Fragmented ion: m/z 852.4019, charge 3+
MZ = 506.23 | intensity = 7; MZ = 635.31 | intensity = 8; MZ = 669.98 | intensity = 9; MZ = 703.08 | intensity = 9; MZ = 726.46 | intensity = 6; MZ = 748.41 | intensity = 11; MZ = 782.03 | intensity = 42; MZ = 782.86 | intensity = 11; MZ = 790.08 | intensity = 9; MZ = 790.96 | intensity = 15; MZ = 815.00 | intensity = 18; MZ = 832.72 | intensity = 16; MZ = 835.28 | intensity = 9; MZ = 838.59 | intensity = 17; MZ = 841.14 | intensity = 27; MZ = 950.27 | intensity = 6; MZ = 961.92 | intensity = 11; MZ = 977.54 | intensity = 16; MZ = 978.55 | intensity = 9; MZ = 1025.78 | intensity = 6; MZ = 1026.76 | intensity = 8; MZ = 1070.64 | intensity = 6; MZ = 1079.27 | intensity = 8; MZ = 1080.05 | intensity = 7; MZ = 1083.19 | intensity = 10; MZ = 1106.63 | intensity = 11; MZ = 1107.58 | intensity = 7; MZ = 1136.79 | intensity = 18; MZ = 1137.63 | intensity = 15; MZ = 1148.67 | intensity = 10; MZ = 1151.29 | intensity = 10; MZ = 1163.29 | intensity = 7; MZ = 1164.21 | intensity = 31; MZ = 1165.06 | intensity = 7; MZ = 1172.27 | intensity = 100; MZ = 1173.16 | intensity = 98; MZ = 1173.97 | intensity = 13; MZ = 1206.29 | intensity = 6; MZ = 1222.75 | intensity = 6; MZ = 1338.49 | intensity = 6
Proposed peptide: IVADEEEHIDYLETQLELMDK and a sodium ion in place of a proton (+21.982 Da), position not fixed by the fragments, probability 90%
Protein's organism: Mycobacterium tuberculosis
Observed mass: 2554.184 Da
Assigned peaks: y4 at 506.23, y5 at 635.31, y6 at 748.41, y8 at 977.54, y9 at 1106.63, y15++ at 950.27, y17++ at 1079.27, y18++ at 1136.79, y19++ at 1172.27, y19+++ at 782.03, y20+++ at 815.00, b13++ at 790.08, b17++ at 1025.78, y19-H2O++ at 1163.29, y8 isotope at 978.55, y9 isotope at 1107.58

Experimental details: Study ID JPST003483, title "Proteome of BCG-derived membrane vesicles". Sample source (organism): Mycobacterium tuberculosis variant bovis BCG. The digesting enzyme was trypsin. Analysis was carried out on LTQ Orbitrap Velos Pro. Fragment m/z values are accurate only to about 0.5.